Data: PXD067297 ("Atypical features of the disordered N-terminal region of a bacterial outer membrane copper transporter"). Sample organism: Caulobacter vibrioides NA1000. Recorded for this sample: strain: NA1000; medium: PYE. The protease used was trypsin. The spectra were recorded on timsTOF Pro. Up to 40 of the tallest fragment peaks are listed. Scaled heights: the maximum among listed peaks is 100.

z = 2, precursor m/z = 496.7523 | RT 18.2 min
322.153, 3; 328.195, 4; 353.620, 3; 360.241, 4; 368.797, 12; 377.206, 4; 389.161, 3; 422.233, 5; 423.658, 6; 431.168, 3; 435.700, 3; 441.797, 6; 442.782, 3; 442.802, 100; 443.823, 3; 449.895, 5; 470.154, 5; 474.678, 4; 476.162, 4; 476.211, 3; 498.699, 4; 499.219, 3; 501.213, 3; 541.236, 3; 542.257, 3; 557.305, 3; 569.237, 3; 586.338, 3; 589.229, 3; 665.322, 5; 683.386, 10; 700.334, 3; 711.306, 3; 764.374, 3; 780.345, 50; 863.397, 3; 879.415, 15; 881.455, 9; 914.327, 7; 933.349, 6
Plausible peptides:
- LVDENQFK, confident, 98%
Molecular formula: C44H69N11O15
Source protein: Aspartate--tRNA(Asp/Asn) ligase (aspS, Q9A734)
Position in protein: 438-445
Organism: Caulobacter vibrioides
What each peak is:
| m/z | ion |
|---|---|
| 780.345 | y6 |
| 879.415 | y7 |
| 665.322 | y5 |
| 422.233 | y3 |